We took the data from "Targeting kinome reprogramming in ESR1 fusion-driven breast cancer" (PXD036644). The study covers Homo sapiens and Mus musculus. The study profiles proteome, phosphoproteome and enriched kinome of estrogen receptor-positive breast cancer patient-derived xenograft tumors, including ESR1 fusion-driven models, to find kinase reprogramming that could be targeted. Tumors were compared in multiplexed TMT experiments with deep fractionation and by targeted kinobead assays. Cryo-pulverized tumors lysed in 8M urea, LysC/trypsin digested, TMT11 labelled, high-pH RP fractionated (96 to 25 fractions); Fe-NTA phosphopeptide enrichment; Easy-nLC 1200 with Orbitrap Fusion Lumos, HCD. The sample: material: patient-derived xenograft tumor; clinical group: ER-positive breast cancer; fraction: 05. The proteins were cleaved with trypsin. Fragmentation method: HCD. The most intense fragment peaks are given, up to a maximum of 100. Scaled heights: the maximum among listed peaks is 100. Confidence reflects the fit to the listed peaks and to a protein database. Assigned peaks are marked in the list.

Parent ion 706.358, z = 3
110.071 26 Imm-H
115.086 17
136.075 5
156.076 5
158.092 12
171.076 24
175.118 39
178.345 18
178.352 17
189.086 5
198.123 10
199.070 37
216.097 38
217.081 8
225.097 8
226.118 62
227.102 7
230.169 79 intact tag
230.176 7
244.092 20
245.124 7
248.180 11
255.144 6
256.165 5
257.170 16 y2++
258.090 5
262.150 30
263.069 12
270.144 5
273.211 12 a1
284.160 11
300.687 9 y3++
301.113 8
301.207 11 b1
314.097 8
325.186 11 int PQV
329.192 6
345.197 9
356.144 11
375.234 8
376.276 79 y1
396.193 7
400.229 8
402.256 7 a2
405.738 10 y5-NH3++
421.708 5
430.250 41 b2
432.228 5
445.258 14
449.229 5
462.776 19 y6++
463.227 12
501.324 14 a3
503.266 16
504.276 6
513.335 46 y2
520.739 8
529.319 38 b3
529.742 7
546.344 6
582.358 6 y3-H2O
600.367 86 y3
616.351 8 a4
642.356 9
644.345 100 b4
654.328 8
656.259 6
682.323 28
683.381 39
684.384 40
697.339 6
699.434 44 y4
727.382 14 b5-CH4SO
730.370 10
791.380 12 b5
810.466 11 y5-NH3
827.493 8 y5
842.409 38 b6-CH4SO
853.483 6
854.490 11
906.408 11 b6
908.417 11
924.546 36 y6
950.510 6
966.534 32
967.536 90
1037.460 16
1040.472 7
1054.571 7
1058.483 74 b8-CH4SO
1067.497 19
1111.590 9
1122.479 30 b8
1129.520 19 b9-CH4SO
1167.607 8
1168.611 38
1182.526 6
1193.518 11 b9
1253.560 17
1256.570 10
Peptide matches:
1) [+229.1629]-AEVDM[+15.9949]DTDAPQVSHK[+229.1629] (near certain)
Modifications: a TMT 6/10/11-plex tag on the N-terminus, oxidation on M5 and a TMT 6/10/11-plex tag on K15
Molecular formula: C83[13C]8H147N21[15N]2O32S
Share of listed intensity explained: 48%
Observed mass: 2116.052 Da